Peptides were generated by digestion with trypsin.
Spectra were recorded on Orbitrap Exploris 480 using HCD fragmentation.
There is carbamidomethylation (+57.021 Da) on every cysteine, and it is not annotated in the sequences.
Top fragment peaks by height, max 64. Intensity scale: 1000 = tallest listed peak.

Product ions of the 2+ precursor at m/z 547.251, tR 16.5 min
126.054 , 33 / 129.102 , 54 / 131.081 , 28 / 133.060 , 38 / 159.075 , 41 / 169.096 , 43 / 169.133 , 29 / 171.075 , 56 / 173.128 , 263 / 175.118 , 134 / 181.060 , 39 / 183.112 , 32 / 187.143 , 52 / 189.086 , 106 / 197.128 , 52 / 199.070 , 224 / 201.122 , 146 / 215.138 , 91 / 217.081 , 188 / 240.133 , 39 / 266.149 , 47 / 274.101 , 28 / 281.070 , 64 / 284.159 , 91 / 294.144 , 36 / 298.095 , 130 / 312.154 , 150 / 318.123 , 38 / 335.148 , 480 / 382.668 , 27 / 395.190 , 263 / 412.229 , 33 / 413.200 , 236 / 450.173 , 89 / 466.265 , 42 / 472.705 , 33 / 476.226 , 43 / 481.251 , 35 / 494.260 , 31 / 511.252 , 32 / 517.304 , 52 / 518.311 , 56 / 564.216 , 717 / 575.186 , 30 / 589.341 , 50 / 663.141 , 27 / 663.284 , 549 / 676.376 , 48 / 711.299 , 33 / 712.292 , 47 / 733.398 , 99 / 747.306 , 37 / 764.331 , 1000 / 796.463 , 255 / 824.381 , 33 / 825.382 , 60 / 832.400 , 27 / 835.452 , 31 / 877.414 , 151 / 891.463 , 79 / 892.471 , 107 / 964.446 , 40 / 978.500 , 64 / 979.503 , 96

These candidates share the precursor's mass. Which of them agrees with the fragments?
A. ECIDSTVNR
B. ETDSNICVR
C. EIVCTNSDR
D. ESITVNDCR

ESITVNDCR, listed as D. Matched ions (b and y): 2 for A, 2 for B, 2 for C and 10 for D.

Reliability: 99%
Peak labels:
m/z 764.331: y6
m/z 564.216: y4
m/z 663.284: y5
m/z 335.148: y2
m/z 173.128: internal SI-CO
m/z 413.200: b4-H2O
m/z 199.070: b2-H2O
m/z 217.081: b2
m/z 877.414: y7
m/z 312.154: b3-H2O
m/z 201.122: internal SI
m/z 175.118: y1
m/z 189.086: a2
m/z 215.138: internal IT
m/z 450.173: y3
m/z 197.128: internal IT-H2O
m/z 187.143: internal IT-CO
m/z 964.446: y8
m/z 318.123: y2-NH3
m/z 747.306: y6-NH3
m/z 183.112: internal SI-H2O
m/z 274.101: y4-NH3 2+
m/z 382.668: y6 2+